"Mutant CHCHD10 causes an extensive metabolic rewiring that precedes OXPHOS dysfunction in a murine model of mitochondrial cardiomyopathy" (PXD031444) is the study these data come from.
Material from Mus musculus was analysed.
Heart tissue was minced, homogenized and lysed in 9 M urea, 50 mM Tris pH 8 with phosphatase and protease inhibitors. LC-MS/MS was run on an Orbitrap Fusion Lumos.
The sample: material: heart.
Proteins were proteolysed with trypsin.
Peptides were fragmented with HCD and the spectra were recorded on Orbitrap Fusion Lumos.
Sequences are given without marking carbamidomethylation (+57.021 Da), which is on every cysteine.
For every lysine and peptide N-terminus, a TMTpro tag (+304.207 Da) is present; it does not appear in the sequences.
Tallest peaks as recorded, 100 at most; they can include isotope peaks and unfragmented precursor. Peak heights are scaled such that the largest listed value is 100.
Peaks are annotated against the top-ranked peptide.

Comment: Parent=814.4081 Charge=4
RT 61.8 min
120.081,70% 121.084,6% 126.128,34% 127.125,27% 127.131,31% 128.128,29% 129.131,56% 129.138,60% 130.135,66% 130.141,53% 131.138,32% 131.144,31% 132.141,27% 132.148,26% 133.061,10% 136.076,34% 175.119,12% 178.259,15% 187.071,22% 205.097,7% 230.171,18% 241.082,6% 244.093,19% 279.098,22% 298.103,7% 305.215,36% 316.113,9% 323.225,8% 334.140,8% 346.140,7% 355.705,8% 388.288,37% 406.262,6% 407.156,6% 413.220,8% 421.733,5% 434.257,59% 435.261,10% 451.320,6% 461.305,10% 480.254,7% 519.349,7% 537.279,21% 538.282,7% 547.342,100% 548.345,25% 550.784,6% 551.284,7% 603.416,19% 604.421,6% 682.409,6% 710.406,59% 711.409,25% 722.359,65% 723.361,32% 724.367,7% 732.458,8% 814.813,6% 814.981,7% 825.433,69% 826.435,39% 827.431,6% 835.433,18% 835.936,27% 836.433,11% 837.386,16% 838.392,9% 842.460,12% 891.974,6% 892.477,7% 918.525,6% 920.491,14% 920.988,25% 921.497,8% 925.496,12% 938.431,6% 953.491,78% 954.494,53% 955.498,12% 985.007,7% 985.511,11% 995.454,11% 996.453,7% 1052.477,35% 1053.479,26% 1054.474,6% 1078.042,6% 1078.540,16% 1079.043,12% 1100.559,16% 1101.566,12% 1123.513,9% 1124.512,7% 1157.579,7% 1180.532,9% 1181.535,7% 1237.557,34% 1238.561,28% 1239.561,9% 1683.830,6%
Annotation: 175.119 y1 +R, 480.254 y4 +GTF, 537.279 y5 +G, 722.359 y7 +GQ, 837.386 y8 +D, 938.431 y9 +T, 995.454 y10 +G, 1052.477 y11 +G, 1123.513 y12 +A, 1180.532 y13 +G, 1237.557 y14 +G, 835.433 y15^2 +K, 891.974 y16^2 +L, 920.491 y17^2 +G, 985.007 y18^2 +E, 1078.042 y20^2 +GE, 434.257 b1 +E, 547.342 b2 +I, 710.406 b3 +Y, 825.433 b4 +D, 953.491 b5 +Q, 1100.559 b6 +F, 1157.579 b7 +G, 406.262 a1, 519.349 a2, 682.409 a3, 925.496 a5, 187.071 internal-GE, 205.097 internal-FG, 244.093 internal-DQ, 279.098 internal-YD, 298.103 internal-GEE-H2O, 316.113 internal-GEE, 334.140 internal-FGE, 407.156 internal-YDQ, 603.416 internal-GLK, 732.458 internal-EGLK, 120.081 F immonium, 136.076 Y immonium, 305.215 whole tag, 126.128 tag reporter, 127.125 tag reporter, 127.131 tag reporter, 128.128 tag reporter, 129.131 tag reporter, 129.138 tag reporter, 130.135 tag reporter, 130.141 tag reporter, 131.138 tag reporter, 131.144 tag reporter, 132.141 tag reporter, 132.148 tag reporter, 121.084 F immonium+i, 435.261 b1+i, 538.282 y5+i, 548.345 b2+i, 604.421 internal-GLK+i, 711.409 b3+i, 723.361 y7+i, 724.367 y7+2i, 826.435 b4+i, 827.431 b4+2i, 835.936 y15^2+i, 836.433 y15^2+2i, 838.392 y8+i, 892.477 y16^2+i, 920.988 y17^2+i, 921.497 y17^2+2i, 954.494 b5+i, 955.498 b5+2i, 985.511 y18^2+i, 996.453 y10+i, 1053.479 y11+i, 1054.474 y11+2i, 1078.540 y20^2+i, 1079.043 y20^2+2i, 1101.566 b6+i, 1124.512 y12+i, 1181.535 y13+i, 1238.561 y14+i, 1239.561 y14+2i
Putative IDs:
- EIYDQFGEEGLKGGAGGTDGQGGTFR [high, 90%]
Molecular formula: C129[13C]14H218N34[15N]4O48
Error: -3.2 ppm
Explained intensity: 91%
Backbone bonds with an ion: 22 of 25
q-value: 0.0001
Protein match: DnaJ homolog subfamily B member 4 (Dnajb4, Q9D832)
Neutral mass: 3253.603 Da